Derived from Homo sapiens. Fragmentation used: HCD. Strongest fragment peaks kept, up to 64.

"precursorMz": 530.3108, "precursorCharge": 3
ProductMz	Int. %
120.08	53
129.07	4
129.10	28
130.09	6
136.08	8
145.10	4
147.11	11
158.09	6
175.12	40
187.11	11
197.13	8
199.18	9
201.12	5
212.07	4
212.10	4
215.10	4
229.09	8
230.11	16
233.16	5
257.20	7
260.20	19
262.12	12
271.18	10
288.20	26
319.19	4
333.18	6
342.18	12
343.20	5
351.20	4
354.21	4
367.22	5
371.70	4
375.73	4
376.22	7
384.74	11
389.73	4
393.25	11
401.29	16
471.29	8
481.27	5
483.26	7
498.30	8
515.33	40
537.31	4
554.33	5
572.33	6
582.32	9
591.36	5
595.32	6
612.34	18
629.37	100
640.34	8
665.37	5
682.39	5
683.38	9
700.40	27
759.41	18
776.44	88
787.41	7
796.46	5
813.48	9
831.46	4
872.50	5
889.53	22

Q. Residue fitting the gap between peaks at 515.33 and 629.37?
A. The gap equals 114.04 and corresponds to asparagine (N), which has a residue mass of 114.04.

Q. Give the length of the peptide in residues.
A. 13 residues.

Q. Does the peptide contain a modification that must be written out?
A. Negative.

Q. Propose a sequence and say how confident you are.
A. KKDVTQIFNNILR
Estimated confidence: 99%

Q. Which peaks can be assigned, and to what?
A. {"y5": 629.37, "y6": 776.44, "imm F": 120.08, "y4": 515.33, "y1": 175.12, "b2(2+)": 129.10, "b6": 700.40, "y2": 288.20, "y7": 889.53, "y6-17": 759.41, "y5-17": 612.34, "y3": 401.29, "int TQ": 230.11, "int FN": 262.12, "int DV-28": 187.11, "y2-17": 271.18, "b6-17": 683.38, "b7": 813.48, "int NN": 229.09, "b4": 471.29, "y4-17": 498.30, "b2": 257.20, "y1-17": 158.09, "b6-18": 682.39, "int VT": 201.12, "b5-18": 554.33, "b7-17": 796.46, "y7-17": 872.50, "int KDV": 343.20, "int TQ-18": 212.10, "b3-18": 354.21, "int DV": 215.10}

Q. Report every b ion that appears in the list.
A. b2, b4, b6 and b7.

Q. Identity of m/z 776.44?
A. m/z 776.44 is labelled y6, which refers to the last 6 residues (FNNILR), charge 1+.

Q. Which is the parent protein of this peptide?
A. Calcium-binding protein 39-like (CAB39L, Q9H9S4), residues 94 to 106.